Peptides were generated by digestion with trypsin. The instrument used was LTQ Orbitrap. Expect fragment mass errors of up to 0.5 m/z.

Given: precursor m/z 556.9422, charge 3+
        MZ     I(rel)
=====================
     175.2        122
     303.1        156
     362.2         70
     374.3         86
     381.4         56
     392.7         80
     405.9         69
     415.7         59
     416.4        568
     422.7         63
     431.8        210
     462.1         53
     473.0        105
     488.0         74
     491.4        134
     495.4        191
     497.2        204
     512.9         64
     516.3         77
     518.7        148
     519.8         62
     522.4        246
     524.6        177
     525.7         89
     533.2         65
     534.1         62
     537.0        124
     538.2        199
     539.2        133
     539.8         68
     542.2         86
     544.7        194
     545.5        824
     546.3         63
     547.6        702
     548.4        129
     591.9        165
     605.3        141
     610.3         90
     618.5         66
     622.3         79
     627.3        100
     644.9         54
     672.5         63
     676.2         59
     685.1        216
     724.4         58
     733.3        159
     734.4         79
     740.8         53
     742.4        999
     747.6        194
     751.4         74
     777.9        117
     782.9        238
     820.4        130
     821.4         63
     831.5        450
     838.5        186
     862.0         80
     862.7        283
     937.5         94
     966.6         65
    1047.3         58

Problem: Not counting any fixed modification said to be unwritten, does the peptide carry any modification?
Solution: Yes, the following: a heavy SILAC label on R15.

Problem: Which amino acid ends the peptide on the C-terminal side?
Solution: That is arginine (R).

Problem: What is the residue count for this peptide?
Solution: The peptide is 15 residues long.

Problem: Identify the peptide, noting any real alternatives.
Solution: NADDAHTIPESHLSR[Label:13C(6)] [0.99]

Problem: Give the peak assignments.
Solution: y3 at 381.4; y7 2+ or b4 at 416.4; y8 2+ at 473.0; y13 3+ at 495.4; b14 3+ at 497.2; y10 2+ at 591.9; y5 at 605.3; y11-H2O 2+ at 618.5; y11 2+ at 627.3; b12 2+ at 644.9; y12 2+ at 685.1; y13 2+ at 742.4; y14 2+ at 777.9; y7 at 831.5; b8 at 838.5

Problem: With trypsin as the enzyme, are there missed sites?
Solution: No missed sites.